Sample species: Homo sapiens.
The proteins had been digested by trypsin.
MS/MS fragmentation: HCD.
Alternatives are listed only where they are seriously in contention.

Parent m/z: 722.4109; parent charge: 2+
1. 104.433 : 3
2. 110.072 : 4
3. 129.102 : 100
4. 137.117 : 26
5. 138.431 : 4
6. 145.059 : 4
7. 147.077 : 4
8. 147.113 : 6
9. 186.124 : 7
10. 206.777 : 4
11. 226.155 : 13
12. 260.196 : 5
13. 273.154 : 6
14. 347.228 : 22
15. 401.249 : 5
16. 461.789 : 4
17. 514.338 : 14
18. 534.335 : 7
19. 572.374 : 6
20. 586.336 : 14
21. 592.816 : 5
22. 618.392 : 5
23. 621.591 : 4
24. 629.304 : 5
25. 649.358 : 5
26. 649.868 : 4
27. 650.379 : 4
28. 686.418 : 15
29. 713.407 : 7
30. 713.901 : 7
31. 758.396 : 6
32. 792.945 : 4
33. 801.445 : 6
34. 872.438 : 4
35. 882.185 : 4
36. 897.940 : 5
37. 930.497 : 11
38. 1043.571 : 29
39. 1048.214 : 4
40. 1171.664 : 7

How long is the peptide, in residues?
It contains 13 residues.

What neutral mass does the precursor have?
Computed: 1442.807 Da. Method: (m/z − 1.00728) × 2.

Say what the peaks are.
y1+ = 147.11, y2+ = 260.20, y3+ = 347.23, y5+ = 572.37, y6+ = 686.42, y7+ = 801.45, y8+ = 930.50, y9+ = 1043.57, y10+ = 1171.66, y10++ = 586.34, y11++ = 650.38, b2+ = 145.06, b3+ = 273.15, b4+ = 401.25, b5+ = 514.34, b7+ = 758.40, b8+ = 872.44, b11++ = 592.82, b12++ = 649.36, y1-H2O+ = 129.10, p-H2O++ = 713.41, p-NH3++ = 713.90, int GK = 186.12, int PK = 226.16

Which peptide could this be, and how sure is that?
SGKKLEDNPKSLK
Assignment confidence: confident